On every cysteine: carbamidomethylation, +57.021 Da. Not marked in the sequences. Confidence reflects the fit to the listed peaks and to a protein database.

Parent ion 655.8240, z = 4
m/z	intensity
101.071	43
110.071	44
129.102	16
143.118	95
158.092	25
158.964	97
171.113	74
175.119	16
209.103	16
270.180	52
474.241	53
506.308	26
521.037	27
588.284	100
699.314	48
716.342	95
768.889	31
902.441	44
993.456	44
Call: AVVVHAGEDDLGKGGNQASVQNGNAGR
Posterior probability: 90%
Molecular formula: C106H174N38O40
Matched intensity: 82%
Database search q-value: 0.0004
Protein's organism: Rattus norvegicus
Residues whose order the peaks leave open: A1-V2, V4-H5, A6-D10, L11-A18, S19-V20, G23-G26
Assignments:
101.071  Imm-Q
110.071  Imm-H
143.118  a2
158.092  y1-NH3
171.113  b2
175.119  y1
209.103  HA internal
270.180  b3
474.241  y5
506.308  b5
588.284  y6
699.314  y7-NH3
716.342  y7
902.441  y9
993.456  b10

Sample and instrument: The material is from Rattus norvegicus. Sample details: method: nanoLC-MS/MS, data-dependent acquisition, label-free. Cleavage enzyme: trypsin.